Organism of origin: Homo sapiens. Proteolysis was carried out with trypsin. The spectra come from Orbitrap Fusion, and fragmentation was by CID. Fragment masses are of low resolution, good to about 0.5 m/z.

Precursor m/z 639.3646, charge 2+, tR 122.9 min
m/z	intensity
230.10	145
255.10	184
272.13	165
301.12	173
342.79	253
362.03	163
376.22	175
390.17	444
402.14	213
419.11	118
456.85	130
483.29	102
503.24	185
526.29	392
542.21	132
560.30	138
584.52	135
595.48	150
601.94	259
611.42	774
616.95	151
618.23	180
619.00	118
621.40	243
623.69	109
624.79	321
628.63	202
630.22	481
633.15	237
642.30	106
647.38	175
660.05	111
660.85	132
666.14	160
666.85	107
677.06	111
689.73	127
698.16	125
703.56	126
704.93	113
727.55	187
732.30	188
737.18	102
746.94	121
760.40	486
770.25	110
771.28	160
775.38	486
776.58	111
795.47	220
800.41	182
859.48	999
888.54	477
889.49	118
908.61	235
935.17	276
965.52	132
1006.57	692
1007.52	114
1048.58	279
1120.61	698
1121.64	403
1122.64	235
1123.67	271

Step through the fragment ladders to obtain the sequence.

Neutral mass 1276.715 Da (precursor m/z 639.3646, 2+).

y-ion ladder, read starting at the C-terminus, from H2O plus a proton (19.018):
y2 272.13: +253.11 = maybe P + R; order not shown
y3 419.11: +146.98 = F
y 775.38: +356.27 = a gap (residues unknown)
y 888.54: +113.16 = L/I
MH+ exceeds the last y ion by 389.18, corresponding to C(+57.02) with the terminal +229.16

b series, N-terminal residue first, counted from a proton (1.007):
b1 390.17: +389.16 = C(+57.02) with the terminal +229.16
b2 503.24: +113.07 = L/I
b3 560.30: +57.06 = G
b4 647.38: +87.08 = S
b5 760.40: +113.02 = L/I
b6 859.48: +99.08 = V
b7 1006.57: +147.09 = F
Mass difference, last b ion to MH+ minus H2O: 253.14 = maybe P + R; order not shown

What the steps support is (+229.16)-C(+57.02)LGSLVF(253.11 Da); they leave the rest open. Leu and Ile weigh the same, so both are written L.

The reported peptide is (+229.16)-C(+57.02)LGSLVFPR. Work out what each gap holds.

The gap of 253.11 is PR, calculated 253.154.
Total: 1276.716 Da calculated, 1276.715 Da from the precursor.

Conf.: 99%
Identified fragments:
| m/z | ion |
|---|---|
| 272.13 | y2 |
| 419.11 | y3 |
| 775.38 | y7 |
| 888.54 | y8 |
| 390.17 | b1 |
| 503.24 | b2 |
| 560.30 | b3 |
| 647.38 | b4 |
| 760.40 | b5 |
| 859.48 | b6 |
| 1006.57 | b7 |
| 255.10 | y2-NH3 |
| 542.21 | b3-H2O |
| 630.22 | precursor-H2O^2 |
| 776.58 | y7 isotope |
| 889.49 | y8 isotope |
| 1007.52 | b7 isotope |